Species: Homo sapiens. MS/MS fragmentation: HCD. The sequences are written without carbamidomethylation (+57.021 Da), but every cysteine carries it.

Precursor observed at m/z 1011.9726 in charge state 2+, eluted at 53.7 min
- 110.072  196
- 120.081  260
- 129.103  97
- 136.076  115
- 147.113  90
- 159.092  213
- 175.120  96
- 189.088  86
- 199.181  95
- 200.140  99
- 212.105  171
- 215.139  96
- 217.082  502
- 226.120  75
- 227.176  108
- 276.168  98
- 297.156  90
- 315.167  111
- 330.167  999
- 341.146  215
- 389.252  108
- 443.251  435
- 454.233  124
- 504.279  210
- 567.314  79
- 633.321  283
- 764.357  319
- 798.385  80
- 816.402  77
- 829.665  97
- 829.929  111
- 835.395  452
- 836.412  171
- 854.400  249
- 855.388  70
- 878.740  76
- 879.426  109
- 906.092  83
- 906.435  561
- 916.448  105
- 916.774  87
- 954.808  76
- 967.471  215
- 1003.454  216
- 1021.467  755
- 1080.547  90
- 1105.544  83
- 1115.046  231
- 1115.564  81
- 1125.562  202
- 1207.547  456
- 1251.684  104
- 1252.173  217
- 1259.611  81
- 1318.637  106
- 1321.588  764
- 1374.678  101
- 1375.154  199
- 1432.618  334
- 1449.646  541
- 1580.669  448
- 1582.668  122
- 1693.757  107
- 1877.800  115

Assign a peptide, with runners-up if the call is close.
SEILMQNWDAAMEDLTR
Estimated confidence: 99%
Close rivals: none in contention

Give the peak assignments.
y1+ (175.120), y2+ (276.168), y3+ (389.252), y4+ (504.279), y5+ (633.321), y6+ (764.357), y7+ (835.395), y8+ (906.435), y9+ (1021.467), y10+ (1207.547), y11+ (1321.588), y12+ (1449.646), y13+ (1580.669), y14+ (1693.757), b2+ (217.082), b3+ (330.167), b4+ (443.251), b7+ (816.402), y12-NH3+ (1432.618), b7-H2O+ (798.385), a2+ (189.088), p-NH3++ (1003.454), internal IL-CO (199.181), internal LT (215.139), internal IL (227.176), imm(W) (159.092)

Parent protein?
Eukaryotic translation initiation factor 3 subunit E (EIF3E, P60228), residues 175 to 191.

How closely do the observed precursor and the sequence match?
The calculated m/z equals 1011.9666; accordingly, the error equals +5.9 ppm.